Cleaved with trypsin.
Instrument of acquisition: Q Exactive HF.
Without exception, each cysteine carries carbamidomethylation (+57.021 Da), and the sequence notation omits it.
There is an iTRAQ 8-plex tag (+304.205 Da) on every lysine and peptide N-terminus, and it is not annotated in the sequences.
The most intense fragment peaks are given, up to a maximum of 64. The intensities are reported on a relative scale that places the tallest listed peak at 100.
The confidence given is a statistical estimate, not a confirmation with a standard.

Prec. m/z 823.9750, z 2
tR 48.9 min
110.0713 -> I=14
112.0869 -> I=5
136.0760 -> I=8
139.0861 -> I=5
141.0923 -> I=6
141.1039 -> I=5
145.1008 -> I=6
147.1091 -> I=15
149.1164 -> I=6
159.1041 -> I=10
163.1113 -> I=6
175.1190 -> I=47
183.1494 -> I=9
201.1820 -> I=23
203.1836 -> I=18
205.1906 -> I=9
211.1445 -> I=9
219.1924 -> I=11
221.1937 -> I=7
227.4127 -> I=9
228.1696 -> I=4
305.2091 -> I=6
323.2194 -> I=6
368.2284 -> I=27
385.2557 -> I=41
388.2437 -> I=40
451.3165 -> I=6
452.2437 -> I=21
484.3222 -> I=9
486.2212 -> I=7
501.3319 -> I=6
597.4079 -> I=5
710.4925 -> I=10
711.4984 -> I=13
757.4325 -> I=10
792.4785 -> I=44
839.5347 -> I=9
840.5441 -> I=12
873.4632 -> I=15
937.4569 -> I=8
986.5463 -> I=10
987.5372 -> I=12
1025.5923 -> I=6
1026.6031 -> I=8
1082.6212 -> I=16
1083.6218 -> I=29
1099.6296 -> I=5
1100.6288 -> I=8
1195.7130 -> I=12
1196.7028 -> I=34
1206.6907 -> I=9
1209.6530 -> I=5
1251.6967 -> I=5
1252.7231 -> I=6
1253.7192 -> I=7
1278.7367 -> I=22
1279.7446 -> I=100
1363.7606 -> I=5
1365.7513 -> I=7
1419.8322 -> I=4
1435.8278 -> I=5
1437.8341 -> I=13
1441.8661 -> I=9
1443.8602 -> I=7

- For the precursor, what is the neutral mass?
  With 1.00728 as the proton mass, (m/z − 1.00728) × 2 = 1645.935 Da.

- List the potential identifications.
  M(+15.99)LGGEEILVPLR
Chance of being right: 0.99

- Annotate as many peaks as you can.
  y1 +R: 175.12
y3 +PL: 385.26
y4 +V: 484.32
y5 +L: 597.41
y6 +I: 710.49
y7 +E: 839.53
y9 +GE: 1025.59
y10 +G: 1082.62
y11 +L: 1195.71
b1 +M(+15.99): 452.24
b6: 937.46
y3-NH3: 368.23
b2-CH4SO: 501.33
b6-CH4SO: 873.46
b7-CH4SO: 986.55
b8-CH4SO: 1099.63
imm R-NH3: 112.09

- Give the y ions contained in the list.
  y1, y3, y4, y5, y6, y7, y9, y10 and y11.